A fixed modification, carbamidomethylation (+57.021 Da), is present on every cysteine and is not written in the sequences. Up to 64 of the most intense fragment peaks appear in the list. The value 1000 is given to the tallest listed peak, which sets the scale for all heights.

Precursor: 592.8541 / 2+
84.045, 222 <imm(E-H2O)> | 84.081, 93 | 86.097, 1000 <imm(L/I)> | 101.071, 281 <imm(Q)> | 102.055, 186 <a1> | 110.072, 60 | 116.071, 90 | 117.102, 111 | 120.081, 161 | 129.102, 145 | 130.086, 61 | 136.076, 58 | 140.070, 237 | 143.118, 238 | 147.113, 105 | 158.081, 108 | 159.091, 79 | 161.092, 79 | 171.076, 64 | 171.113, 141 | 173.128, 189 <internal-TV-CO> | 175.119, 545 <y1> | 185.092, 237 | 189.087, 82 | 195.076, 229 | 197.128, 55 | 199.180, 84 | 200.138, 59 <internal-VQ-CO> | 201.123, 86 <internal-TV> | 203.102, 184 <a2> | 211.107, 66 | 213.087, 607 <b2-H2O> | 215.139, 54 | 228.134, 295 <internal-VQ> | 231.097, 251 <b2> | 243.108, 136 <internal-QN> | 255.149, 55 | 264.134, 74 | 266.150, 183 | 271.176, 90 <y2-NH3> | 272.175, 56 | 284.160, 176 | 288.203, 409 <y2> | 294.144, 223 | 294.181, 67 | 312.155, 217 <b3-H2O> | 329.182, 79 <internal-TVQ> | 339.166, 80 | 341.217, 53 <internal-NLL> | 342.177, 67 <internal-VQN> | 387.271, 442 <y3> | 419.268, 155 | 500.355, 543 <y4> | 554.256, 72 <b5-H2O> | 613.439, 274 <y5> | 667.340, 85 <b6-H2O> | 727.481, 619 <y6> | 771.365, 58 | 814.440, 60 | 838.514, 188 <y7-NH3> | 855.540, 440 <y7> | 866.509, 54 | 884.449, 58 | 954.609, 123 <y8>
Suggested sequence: ETVQNLLVLR
Conf.: firm
Alternatives: n/a
Molecular formula: C52H93N15O16
Theoretical neutral mass: 1183.6925 Da
Error: +1.0 ppm
Explained intensity: 66%
Taxon: Aliivibrio salmonicida
Observed mass: 1183.694 Da

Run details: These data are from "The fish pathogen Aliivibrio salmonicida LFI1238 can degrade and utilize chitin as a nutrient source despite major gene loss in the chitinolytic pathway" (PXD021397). Source organism: Aliivibrio salmonicida LFI1238. Recorded for this sample: strain: LFI1238; medium: minimal medium with 1% beta-chitin as sole carbon source; time: mid-exponential phase. The digestion used trypsin. Data were collected with HCD fragmentation on Q Exactive.